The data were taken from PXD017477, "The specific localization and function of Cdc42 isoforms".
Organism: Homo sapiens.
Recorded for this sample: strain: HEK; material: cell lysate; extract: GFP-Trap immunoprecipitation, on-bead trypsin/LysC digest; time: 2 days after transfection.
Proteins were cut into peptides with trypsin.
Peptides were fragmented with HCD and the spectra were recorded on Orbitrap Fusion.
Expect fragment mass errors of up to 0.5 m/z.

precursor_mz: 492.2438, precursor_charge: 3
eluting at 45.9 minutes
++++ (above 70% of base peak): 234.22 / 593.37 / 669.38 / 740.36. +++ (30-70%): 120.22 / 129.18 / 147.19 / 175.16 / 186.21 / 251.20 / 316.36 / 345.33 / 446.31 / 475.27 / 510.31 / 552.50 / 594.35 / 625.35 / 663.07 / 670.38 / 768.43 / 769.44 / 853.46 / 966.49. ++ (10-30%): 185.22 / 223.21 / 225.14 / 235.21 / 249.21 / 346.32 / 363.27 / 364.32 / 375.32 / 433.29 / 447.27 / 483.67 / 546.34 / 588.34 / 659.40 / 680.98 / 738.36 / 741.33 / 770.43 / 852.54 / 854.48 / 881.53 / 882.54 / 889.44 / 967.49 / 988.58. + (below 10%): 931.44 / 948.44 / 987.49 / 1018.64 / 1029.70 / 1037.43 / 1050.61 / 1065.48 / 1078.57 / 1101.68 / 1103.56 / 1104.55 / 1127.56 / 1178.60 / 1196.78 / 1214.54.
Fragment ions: Imm-F at 120.22, y1-H2O at 129.18, y1 at 147.19, y2 at 234.22, y3 at 363.27, y8++ or b9++ at 483.67, y4 at 510.31, y9++ at 552.50, y5 at 625.35, y12++ at 680.98, y6 at 740.36, y6 iso1 at 741.33, y7 at 853.46, y7 iso1 at 854.48, y8 at 966.49, y8 iso1 at 967.49, y9 at 1103.56, y9 iso1 at 1104.55
What it could be:
1. NGSLHIIDDFESK - almost certain, 99%
PTMs: none | Theoretical neutral mass: 1473.7100 Da | Precursor error: -0.3 ppm | Share of listed intensity explained: 36% | Backbone bonds with an ion: 10 of 12 | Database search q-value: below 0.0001 | Source protein: WAS/WASL-interacting protein family member 3 (WIPF3, A6NGB9) | Residues: 410-422 | Order not shown by the fragments: G2-L4